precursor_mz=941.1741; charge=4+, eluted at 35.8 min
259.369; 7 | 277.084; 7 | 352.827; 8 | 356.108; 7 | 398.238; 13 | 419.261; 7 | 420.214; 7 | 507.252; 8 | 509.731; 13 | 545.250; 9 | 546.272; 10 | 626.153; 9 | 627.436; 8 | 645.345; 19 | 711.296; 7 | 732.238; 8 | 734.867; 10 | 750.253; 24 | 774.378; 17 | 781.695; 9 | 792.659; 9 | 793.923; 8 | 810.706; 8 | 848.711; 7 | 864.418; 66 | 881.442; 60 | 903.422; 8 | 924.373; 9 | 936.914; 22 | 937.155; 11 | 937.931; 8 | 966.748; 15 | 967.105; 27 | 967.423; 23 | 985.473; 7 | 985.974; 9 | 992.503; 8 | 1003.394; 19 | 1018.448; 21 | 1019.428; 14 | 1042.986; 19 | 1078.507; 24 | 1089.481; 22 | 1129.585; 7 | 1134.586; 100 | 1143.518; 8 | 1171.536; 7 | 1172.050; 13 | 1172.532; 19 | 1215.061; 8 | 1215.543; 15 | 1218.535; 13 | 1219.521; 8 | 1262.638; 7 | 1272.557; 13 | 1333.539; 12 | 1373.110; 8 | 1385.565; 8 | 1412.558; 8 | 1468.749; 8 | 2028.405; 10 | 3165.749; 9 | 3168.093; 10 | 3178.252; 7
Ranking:
#1 FRNQVEEDAEDSGEADDEEKPEIHKPGQNSFSK: 99%
Molecular formula: C157H237N45O63
Monoisotopic mass: 3760.6725 Da
Precursor mass error: -1.4 ppm
Explained intensity: 41%
From protein: WD repeat and HMG-box DNA-binding protein 1 (WDHD1, O75717)
Location: 857-889
Residues the ladder does not order: F1-Q4, G13-E14, D17-K20, P21-I23, P26-K33
Fragment matches: 864.418 y8 | 1078.507 y19^2+ | 936.914 p-NH3^4+ | 1089.481 b9 | 1018.448 b8 | 645.345 b5 | 1042.986 y18^2+ | 774.378 b6 | 966.748 b25^3+ | 1272.557 y23^2+ | 1218.535 b10 | 509.731 b8^2+ | 1333.539 b11 | 734.867 y13^2+ | 546.272 b4 | 985.974 y17^2+ isotope | 545.250 b9^2+ | 992.503 y9 | 1215.061 y22^2+ | 1385.565 b24^2+ | 903.422 b7 | 1468.749 y13 | 1129.585 y10 | 1171.536 y21^2+ | 985.473 y17^2+ | 848.711 y23^3+

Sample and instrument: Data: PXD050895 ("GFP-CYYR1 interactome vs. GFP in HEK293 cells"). The sample was prepared from Homo sapiens. GFP-Trap pull-down from transfected HEK293 lysates, on-bead trypsin/LysC digestion, C18 StageTip desalting; nanoLC (50 cm C18, 91 min gradient) on Q Exactive HF-X, data-dependent top-20 HCD, label-free quantification. The sample: strain: HEK293; material: cell lysate; extract: GFP-Trap affinity pull-down. Protease for the digest: trypsin. How were the spectra acquired? On Q Exactive HF-X, using HCD.